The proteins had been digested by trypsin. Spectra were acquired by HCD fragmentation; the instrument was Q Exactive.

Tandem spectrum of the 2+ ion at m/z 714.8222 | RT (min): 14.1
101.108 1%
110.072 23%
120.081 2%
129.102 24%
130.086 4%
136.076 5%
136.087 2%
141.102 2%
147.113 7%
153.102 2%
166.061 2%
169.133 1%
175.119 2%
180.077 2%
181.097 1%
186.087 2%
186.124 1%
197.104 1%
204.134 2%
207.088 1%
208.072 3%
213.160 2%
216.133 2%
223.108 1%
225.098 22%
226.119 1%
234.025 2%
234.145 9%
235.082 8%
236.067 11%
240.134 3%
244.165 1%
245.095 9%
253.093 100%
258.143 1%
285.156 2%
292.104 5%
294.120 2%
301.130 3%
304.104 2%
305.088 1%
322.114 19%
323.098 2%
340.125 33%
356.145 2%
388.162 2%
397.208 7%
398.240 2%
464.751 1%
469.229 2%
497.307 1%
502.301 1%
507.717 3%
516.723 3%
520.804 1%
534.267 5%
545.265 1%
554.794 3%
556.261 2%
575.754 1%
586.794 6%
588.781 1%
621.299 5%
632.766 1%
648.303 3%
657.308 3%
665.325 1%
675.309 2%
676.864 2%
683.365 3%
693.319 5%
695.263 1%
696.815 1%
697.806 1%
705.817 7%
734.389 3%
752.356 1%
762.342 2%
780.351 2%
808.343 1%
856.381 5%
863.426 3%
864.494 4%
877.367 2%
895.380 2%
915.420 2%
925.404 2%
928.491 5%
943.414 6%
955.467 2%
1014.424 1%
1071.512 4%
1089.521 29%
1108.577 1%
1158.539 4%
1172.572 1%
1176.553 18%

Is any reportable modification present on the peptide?
No modification to report.

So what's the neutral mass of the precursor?
1427.630 Da; that is (m/z − 1.00728) times 2.

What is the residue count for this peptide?
12 residues long.

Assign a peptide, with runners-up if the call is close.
{"DHSPEELSHYSK": 0.99}

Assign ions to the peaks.
m/z 101.11: Imm-K
m/z 110.07: Imm-H
m/z 129.10: y1-H2O
m/z 130.09: y1-NH3
m/z 136.08: Imm-Y
m/z 147.11: y1
m/z 216.13: y2-H2O
m/z 225.10: a2
m/z 234.15: y2
m/z 235.08: b2-H2O
m/z 253.09: b2
m/z 301.13: HY internal
m/z 322.11: b3-H2O
m/z 340.13: b3
m/z 356.15: PEE internal
m/z 388.16: SHY internal
m/z 397.21: y3
m/z 469.23: PEEL internal
m/z 507.72: b9-H2O++
m/z 516.72: b9++
m/z 534.27: y4
m/z 545.27: y9++
m/z 556.26: PEELS internal
m/z 588.78: y10++
m/z 621.30: y5
m/z 632.77: b11-H2O++
m/z 648.30: y11-H2O++
m/z 657.31: y11++
m/z 693.32: PEELSH internal
m/z 695.26: b6
m/z 705.82: prec-H2O++
m/z 734.39: y6
m/z 780.35: a7
m/z 808.34: b7
m/z 863.43: y7
m/z 877.37: b8-H2O
m/z 895.38: b8
m/z 1014.42: b9-H2O
m/z 1071.51: y9-H2O
m/z 1089.52: y9
m/z 1158.54: y10-H2O
m/z 1176.55: y10

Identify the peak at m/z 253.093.
m/z 253.093 corresponds to b2, i.e. the first 2 residues (DH), charge 1+.

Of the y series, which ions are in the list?
y1, y2, y3, y4, y5, y6, y7, y9, y10 and y11.

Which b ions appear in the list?
b2, b3, b6, b7, b8 and b9.